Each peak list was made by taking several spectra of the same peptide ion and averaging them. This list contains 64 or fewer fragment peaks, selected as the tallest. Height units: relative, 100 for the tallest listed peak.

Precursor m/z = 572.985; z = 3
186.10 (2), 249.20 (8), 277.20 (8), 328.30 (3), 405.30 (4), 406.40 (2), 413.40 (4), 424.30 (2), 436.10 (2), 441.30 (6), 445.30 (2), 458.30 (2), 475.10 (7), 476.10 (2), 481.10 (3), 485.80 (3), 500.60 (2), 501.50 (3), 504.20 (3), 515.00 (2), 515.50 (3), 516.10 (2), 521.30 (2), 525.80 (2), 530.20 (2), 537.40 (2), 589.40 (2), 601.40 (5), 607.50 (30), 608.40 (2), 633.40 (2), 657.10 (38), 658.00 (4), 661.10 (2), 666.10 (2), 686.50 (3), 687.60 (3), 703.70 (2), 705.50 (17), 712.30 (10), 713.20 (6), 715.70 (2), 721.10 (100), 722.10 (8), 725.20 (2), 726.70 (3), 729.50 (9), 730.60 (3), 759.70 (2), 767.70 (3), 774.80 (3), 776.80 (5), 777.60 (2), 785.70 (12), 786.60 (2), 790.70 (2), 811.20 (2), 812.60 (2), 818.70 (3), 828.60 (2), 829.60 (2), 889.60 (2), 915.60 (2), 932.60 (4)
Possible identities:
1. FEQVARASVQNNLLK, secure
Molecular formula: C75H125N23O23 | Calculated mass: 1715.9319 Da | Matched intensity: 61% | Bond coverage: 8 of 14 | Source protein: Probable vesicular-fusion protein sec17 homolog (sec17, Q9P4X4) | Location: 178-192 | Taxon: Schizosaccharomyces pombe | Order not shown by the fragments: A5-A7, N11-K15
Peak labels:
249.20	a2
277.20	b2
405.30	b3
406.40	b3 isotope
601.40	y5
607.50	y11 2+
657.10	y12 2+
712.30	y13-H2O 2+ or y13-NH3 2+
721.10	y13 2+
729.50	y6
730.60	y6 isotope
785.70	y14 2+
828.60	y7
915.60	y8

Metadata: Derived from Schizosaccharomyces pombe. Fragmentation: CID. Fragments were measured at unit resolution, so match them within 0.5 m/z.